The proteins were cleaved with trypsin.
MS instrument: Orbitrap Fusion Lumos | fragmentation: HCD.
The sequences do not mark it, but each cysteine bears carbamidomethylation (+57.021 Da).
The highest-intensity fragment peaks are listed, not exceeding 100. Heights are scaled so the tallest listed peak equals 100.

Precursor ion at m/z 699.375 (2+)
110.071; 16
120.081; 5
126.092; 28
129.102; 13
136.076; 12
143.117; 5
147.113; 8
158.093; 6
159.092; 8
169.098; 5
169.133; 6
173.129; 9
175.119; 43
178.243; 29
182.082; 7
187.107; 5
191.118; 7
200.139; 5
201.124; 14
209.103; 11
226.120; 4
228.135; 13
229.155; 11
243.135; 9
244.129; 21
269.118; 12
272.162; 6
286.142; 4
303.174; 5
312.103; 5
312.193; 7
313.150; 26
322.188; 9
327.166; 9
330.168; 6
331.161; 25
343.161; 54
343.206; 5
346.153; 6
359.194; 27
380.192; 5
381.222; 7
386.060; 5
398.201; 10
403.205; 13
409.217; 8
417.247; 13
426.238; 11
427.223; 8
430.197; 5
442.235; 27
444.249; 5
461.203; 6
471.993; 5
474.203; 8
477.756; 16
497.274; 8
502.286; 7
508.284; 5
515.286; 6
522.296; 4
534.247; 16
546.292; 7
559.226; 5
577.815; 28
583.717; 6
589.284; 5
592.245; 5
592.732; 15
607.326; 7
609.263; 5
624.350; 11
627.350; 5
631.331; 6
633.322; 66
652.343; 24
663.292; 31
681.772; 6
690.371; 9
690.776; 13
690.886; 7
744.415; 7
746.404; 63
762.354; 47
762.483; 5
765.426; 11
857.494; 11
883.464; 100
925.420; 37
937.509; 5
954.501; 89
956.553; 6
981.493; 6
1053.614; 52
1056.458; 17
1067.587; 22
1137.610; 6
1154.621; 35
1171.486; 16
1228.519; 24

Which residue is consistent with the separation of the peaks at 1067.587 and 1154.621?
The match is serine (S): gap 87.034, residue mass 87.032.

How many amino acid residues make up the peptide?
It contains 13 residues.

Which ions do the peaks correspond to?
175.119 [y1] | 417.247 [y3] | 546.292 [y4] | 633.322 [y5] | 746.404 [y6] | 883.464 [y7] | 442.235 [y7²⁺] | 954.501 [y8] | 477.756 [y8²⁺] | 1067.587 [y9] | 1154.621 [y10] | 577.815 [y10²⁺] | 627.350 [y11²⁺] | 244.129 [b3] | 331.161 [b4] | 444.249 [b5] | 515.286 [b6] | 652.343 [b7] | 765.426 [b8] | 981.493 [b10] | 158.093 [y1-NH3] | 226.120 [b3-H2O] | 313.150 [b4-H2O] | 426.238 [b5-H2O] | 497.274 [b6-H2O] | 624.350 [a7] | 690.371 [precursor-H2O²⁺] | 169.098 [int(VS-H2O)] | 173.129 [int(SL-CO)] | 187.107 [int(VS)] | 201.124 [int(SL)] | 209.103 [int(AH)] | 243.135 [int(EI)] | 272.162 [int(SLA)] | 322.188 [int(LAH)] | 330.168 [int(ISE)] | 110.071 [imm H]

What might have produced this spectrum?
{"SGVSLAHISEIER": "near certain"}

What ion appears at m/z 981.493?
Ion b10 is the peak at m/z 981.493: the first 10 residues (SGVSLAHISE), charge 1+.

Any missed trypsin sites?
Missed sites: 0.

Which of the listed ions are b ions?
b3, b4, b5, b6, b7, b8 and b10.

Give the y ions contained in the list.
y1, y3, y4, y5, y6, y7, y8, y9, y10 and y11.